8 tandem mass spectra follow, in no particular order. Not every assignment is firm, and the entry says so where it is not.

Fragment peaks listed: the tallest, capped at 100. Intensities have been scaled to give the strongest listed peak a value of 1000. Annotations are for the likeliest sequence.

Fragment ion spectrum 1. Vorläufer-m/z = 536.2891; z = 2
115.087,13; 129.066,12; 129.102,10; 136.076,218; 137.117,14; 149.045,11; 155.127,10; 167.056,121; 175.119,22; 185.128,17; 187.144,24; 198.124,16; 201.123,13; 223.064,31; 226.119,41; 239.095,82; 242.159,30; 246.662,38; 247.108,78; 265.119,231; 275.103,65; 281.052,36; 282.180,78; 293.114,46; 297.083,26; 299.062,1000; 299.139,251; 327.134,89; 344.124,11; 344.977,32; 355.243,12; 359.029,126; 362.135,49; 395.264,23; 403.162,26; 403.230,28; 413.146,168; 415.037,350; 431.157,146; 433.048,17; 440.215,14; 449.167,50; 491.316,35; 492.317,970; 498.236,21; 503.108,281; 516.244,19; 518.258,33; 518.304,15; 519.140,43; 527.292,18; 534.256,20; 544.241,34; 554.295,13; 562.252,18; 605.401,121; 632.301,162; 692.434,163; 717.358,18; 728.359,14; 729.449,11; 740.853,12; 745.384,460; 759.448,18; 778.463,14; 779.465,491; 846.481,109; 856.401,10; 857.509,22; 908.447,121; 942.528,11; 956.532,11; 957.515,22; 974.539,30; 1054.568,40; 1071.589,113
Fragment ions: y1 +R(+10.01) at 185.128; y2 +P at 282.180; y3 +L at 395.264; y4 +P at 492.317; y4++ at 246.662; y5 +L at 605.401; y6 +S at 692.434; y7 +S at 779.465; y8 +Y at 942.528; b2 +EY at 293.114; b2-H2O at 275.103; b3-H2O at 362.135; b4-H2O at 449.167; b5-H2O at 562.252; a2 at 265.119; imm. Y at 136.076
Ranking: {"EYSSLPLPR(+10.01)": 0.99}
Modifications: a heavy SILAC label on R9; Species: Homo sapiens; Neutral mass: 1070.564 Da; Order not fixed by the main ion series: none

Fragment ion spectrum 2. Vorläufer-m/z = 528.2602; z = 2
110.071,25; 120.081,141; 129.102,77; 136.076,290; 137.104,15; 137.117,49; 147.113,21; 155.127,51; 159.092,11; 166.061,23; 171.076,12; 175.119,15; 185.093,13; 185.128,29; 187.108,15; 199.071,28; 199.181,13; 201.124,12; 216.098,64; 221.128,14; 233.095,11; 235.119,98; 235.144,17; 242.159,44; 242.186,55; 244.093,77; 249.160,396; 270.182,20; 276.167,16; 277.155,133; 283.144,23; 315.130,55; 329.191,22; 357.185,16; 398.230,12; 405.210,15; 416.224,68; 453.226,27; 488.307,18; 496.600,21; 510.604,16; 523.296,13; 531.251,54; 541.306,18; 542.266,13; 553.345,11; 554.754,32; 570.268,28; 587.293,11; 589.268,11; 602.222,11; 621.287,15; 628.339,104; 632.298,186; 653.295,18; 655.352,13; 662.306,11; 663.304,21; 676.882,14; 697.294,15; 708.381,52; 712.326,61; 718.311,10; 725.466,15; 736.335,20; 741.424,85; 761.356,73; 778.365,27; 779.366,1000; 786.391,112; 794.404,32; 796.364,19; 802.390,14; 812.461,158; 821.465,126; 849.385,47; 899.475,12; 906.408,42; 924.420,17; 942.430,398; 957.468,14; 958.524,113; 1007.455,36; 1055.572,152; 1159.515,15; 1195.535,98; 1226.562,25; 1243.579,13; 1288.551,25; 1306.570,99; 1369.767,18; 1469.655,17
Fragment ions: y1 +K(+8.01) at 155.127; y2 +S at 242.159; y3 +S at 329.191; y4 +S at 416.224; y5 +D at 531.251; y6 +T at 632.298; y7 +F at 779.366; y8 +Y at 942.430; b2 +IY at 277.155; y1-H2O at 137.117; y7-H2O at 761.356; y8-H2O at 924.420; a2 at 249.160; imm. F at 120.081; imm. Y at 136.076
Ranking: {"IYFTDSSSK(+8.01)": 0.99}
Modifications: a heavy SILAC label on K9; Species: Homo sapiens; Neutral mass: 1054.506 Da; Order not fixed by the main ion series: none

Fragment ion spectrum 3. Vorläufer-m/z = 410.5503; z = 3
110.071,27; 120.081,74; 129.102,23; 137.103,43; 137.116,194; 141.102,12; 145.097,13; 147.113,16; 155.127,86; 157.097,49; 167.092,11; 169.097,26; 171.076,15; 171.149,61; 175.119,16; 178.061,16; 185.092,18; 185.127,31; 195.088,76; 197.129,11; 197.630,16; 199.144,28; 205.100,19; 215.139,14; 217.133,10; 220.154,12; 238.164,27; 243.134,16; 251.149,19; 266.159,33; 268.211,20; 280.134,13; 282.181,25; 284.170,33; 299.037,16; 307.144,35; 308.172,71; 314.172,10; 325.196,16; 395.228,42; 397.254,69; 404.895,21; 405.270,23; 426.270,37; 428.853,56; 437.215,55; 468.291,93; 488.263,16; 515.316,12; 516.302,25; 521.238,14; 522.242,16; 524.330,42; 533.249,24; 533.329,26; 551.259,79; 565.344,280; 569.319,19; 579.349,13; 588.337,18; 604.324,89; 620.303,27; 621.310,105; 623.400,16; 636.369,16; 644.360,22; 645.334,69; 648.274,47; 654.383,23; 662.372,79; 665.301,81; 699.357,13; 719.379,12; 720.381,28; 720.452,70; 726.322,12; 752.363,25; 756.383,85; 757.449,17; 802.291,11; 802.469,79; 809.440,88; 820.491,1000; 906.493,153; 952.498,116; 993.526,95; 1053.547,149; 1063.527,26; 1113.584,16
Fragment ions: y1 +K(+8.01) at 155.127; y2 +E at 284.170; y3 +L at 397.254; y4 +A at 468.291; y5 +P at 565.344; b2 +GH at 195.088; b3 +L at 308.172; b4 +E at 437.215; b5 +N at 551.259; b6 +N at 665.301; y1-H2O at 137.116; y2-H2O at 266.159; b5-H2O at 533.249; b6-NH3 at 648.274; a2 at 167.092; internal PAL at 282.181; internal ALE at 314.172; imm. H at 110.071
Ranking: {"GHLENNPALEK(+8.01)": 0.99}
Modifications: a heavy SILAC label on K11; Neutral mass: 1228.629 Da; Order not fixed by the main ion series: G1-H2

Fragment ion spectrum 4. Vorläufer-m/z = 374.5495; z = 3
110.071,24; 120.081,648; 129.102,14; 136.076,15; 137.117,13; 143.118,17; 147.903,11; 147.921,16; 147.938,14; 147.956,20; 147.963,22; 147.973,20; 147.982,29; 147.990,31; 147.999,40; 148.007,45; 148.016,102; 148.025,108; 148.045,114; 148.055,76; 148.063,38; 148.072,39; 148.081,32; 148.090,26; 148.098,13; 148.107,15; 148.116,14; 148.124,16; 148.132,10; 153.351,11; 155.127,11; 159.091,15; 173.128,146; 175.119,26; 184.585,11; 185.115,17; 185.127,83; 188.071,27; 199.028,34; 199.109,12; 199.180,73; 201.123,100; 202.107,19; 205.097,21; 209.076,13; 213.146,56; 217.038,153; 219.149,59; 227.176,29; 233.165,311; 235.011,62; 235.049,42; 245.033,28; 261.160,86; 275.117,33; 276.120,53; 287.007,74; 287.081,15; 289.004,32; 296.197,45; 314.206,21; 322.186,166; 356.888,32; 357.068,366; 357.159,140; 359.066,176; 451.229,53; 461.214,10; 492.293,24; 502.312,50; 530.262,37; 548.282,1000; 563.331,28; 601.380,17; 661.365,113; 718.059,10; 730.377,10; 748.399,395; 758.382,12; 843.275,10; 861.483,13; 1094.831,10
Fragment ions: y1 +R(+10.01) at 185.127; y2 +H at 322.186; y3 +E at 451.229; y4 +P at 548.282; y5 +L at 661.365; y6 +S at 748.399; y7 +L at 861.483; b2 +FL at 261.160; a2 at 233.165; internal LS-CO at 173.128; internal LL-CO at 199.180; internal LS at 201.123; internal LL at 227.176; internal LLS-H2O at 296.197; internal LLS at 314.206; imm. H at 110.071; imm. F at 120.081
Ranking: {"FLLSLPEHR(+10.01)": 0.99}
Modifications: a heavy SILAC label on R9; Species: Homo sapiens; Neutral mass: 1120.627 Da; Order not fixed by the main ion series: F1-L2

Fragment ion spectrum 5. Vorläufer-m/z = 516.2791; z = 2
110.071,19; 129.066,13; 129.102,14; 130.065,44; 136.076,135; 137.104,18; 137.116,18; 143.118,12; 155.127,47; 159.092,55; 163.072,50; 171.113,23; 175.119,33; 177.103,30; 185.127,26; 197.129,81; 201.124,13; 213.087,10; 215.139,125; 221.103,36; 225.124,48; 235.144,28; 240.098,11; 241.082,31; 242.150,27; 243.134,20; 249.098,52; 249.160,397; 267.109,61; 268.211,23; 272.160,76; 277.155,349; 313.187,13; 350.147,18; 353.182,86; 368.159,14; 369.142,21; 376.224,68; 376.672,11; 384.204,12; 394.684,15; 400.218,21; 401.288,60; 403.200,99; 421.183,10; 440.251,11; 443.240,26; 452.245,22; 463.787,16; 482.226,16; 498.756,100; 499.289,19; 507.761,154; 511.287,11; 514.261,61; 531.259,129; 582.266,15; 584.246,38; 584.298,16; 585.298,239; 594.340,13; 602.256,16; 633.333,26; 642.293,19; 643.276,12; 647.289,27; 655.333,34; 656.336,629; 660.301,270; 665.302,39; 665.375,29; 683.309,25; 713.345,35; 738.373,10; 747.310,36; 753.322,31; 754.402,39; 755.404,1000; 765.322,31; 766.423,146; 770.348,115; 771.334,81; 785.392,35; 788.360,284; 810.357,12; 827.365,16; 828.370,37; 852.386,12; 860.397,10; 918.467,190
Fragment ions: y1 +R(+10.01) at 185.127; y3 +GA at 313.187; y4 +S at 400.218; y5 +N at 514.261; y6 +A at 585.298; y7 +A at 656.336; y8 +V at 755.404; y9 +Y at 918.467; b2 +IY at 277.155; b3 +V at 376.224; y8-NH3 at 738.373; a2 at 249.160; prec-NH3++ at 507.761; internal GA at 129.066; internal VA-CO at 143.118; internal VA at 171.113; internal VAA at 242.150; imm. Y at 136.076
Ranking: {"IYVAANSGAR(+10.01)": 0.98}
Modifications: a heavy SILAC label on R10; Species: Homo sapiens; Neutral mass: 1030.544 Da; Order not fixed by the main ion series: G8-A9

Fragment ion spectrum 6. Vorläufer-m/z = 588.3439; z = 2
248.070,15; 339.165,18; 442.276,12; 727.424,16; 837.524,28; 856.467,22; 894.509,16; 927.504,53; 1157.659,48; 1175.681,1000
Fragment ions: y7 at 837.524; b3 +R(+10.01)GD at 339.165; b8 at 894.509; prec at 1175.681
Ranking: {"R(+10.01)GDLPFVVPR(+10.01)": 0.50}
Neutral mass: 1174.673 Da

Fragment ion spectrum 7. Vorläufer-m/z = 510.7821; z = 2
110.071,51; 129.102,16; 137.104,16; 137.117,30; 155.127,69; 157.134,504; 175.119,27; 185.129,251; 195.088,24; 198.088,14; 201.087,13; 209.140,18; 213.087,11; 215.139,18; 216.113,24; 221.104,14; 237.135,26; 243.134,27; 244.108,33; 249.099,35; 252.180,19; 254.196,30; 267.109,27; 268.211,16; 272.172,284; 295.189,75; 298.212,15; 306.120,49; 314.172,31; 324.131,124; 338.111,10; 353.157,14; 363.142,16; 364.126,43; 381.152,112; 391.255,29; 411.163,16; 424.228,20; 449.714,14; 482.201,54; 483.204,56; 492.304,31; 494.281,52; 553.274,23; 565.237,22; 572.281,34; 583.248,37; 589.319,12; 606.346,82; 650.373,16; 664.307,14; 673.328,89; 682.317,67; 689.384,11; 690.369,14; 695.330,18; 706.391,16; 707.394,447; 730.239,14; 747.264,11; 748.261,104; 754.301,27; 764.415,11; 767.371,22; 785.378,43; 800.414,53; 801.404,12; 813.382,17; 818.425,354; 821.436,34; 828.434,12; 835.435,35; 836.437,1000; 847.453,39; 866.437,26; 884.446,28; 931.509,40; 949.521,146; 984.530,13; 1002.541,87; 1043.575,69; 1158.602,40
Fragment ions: y1 +K(+8.01) at 155.127; y2 +V at 254.196; y3 +H at 391.255; y4 +T at 492.304; y5 +N at 606.346; y6 +T at 707.394; y7 +E at 836.437; y8 +L at 949.521; b2 +AL at 185.129; b3 +E at 314.172; b7 at 767.371; b8 +V at 866.437; y1-H2O at 137.117; y5-NH3 at 589.319; y6-H2O at 689.384; y6-NH3 at 690.369; y7-H2O at 818.425; y8-H2O at 931.509; a2 at 157.134; internal HV-CO at 209.140; internal LE-CO at 215.139; internal HV at 237.135; internal LE at 243.134; internal NTH at 353.157; imm. H at 110.071
Ranking: {"ALETNTHVK(+8.01)": 0.99}
Modifications: a heavy SILAC label on K9; Neutral mass: 1019.550 Da; Order not fixed by the main ion series: none

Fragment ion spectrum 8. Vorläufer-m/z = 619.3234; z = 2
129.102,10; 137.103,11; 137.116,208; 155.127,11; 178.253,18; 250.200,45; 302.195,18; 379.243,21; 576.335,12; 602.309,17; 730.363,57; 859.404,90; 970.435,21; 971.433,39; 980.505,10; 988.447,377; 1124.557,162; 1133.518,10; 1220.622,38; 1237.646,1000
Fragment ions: y1 +K(+8.01) at 155.127; y2 +F at 302.195; y6 at 730.363; y7 +E at 859.404; y8 +E at 988.447; y9 +K(+8.01) at 1124.557; b2 +LK(+8.01) at 250.200; b3 +E at 379.243; y1-H2O at 137.116; y8-H2O at 970.435; prec at 1237.646
Ranking: {"LK(+8.01)EEGNEQFK(+8.01)": 0.99}
Modifications: a heavy SILAC label on K2 and a heavy SILAC label on K10; Species: Homo sapiens; Neutral mass: 1236.632 Da; Order not fixed by the main ion series: G5-Q8

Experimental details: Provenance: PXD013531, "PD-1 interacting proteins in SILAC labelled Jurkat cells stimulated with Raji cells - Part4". Source organism: Homo sapiens. Jurkat-PD-1-OST cells mixed with SILAC heavy (Lys8/Arg10) Raji cells plus SEE, lysed in n-dodecyl-β-maltoside, Strep-Tactin affinity purification, trypsin digestion; Orbitrap Fusion Lumos HCD data-dependent acquisition. Experimental condition: strain: Jurkat T cells with heavy-labelled Raji B cells; material: PD-1-OST affinity-purified complexes from cell lysate; extract: Strep-Tactin affinity purification. Protease used: trypsin. Instrument | Orbitrap Fusion Lumos. These are deconvoluted peaks, so an ion of higher charge, the precursor included, can appear at its 1+ m/z.